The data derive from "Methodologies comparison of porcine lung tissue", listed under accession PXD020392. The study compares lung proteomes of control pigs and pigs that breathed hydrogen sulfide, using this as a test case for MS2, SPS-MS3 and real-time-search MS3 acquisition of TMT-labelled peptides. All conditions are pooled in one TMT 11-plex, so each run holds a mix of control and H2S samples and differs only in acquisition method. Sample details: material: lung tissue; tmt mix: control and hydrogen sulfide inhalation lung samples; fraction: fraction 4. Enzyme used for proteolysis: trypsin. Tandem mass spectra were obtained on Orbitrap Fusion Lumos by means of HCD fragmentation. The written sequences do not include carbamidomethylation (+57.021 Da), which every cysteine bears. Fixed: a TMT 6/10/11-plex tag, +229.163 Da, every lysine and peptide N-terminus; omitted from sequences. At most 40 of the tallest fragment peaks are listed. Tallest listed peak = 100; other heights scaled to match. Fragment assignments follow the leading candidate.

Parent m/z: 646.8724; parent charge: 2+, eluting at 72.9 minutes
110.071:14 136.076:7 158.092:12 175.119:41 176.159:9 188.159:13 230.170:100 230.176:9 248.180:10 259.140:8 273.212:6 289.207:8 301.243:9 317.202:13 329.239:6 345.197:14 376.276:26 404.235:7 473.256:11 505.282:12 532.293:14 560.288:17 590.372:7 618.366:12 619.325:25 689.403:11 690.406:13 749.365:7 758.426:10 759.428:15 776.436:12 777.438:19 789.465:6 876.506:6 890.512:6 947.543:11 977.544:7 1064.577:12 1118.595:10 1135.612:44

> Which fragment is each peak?
| m/z | ion |
|---|---|
| 175.119 | y1 +R |
| 317.202 | b1 +S |
| 404.235 | b2 +S |
| 505.282 | b3 +T |
| 618.366 | b4 +L |
| 689.403 | b5 +A |
| 776.436 | b6 +S |
| 158.092 | y1-NH3 |
| 259.140 | y2-NH3 |
| 758.426 | b6-H2O |
| 289.207 | a1 |
| 590.372 | a4 |
| 230.170 | whole tag |

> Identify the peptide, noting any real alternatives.
SSTLASVAATR [near certain]